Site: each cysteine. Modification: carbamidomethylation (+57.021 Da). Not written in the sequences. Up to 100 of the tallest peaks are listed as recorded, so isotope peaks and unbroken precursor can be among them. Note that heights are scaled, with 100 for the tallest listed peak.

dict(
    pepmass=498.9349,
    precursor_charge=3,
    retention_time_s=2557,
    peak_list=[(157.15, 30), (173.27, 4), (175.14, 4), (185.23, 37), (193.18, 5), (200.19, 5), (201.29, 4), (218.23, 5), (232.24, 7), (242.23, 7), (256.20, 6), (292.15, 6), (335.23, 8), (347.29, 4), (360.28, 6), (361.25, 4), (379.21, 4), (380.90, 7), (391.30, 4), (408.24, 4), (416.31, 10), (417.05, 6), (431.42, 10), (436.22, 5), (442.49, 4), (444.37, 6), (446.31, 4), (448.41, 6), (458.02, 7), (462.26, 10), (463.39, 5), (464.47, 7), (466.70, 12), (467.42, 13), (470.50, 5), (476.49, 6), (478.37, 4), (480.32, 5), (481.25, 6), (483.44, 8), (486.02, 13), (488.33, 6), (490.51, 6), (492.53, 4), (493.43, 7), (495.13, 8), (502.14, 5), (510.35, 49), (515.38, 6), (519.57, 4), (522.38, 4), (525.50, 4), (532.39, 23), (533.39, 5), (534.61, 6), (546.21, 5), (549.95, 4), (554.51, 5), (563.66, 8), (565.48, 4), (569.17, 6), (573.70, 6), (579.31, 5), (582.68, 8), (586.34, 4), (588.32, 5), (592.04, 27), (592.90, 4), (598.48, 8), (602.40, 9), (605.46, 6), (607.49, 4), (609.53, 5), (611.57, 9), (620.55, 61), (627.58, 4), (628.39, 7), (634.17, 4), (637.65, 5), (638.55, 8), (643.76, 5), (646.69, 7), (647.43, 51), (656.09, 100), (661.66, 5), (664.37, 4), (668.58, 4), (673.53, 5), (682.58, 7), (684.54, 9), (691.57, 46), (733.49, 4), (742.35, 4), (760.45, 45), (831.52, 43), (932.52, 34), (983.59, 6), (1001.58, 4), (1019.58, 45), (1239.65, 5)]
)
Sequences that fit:
* LAAGYSTALDTAKGR (secure)
Modified residues: none | Elemental formula: C64H107N19O22 | Calculated mass: 1493.7838 Da | Intensity explained: 62% | Residues whose order the peaks leave open: none
Fragment ions:
656.09 → y13^2
620.55 → y12^2
647.43 → y6
510.35 → y10^2
691.57 → y14^2
1019.58 → y10
760.45 → y7
831.52 → y8
185.23 → b2
932.52 → y9
157.15 → a2 or y1-H2O
592.04 → y11^2
532.39 → y5
466.70 → y9^2
431.42 → y4
416.31 → y8^2
611.57 → y12-H2O^2
232.24 → y2
380.90 → y7^2
360.28 → y3
515.38 → y5-NH3
256.20 → b3
1239.65 → y12
533.39 → y5 13C
175.14 → y1
664.37 → b7

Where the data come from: The analysed material came from Pogona vitticeps. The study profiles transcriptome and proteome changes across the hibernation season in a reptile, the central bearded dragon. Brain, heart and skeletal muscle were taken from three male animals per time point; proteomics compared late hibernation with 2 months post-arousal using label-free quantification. The peptides result from digestion with trypsin. The mass spectrometer was Orbitrap Fusion Lumos. Fragment m/z values are accurate only to about 0.5.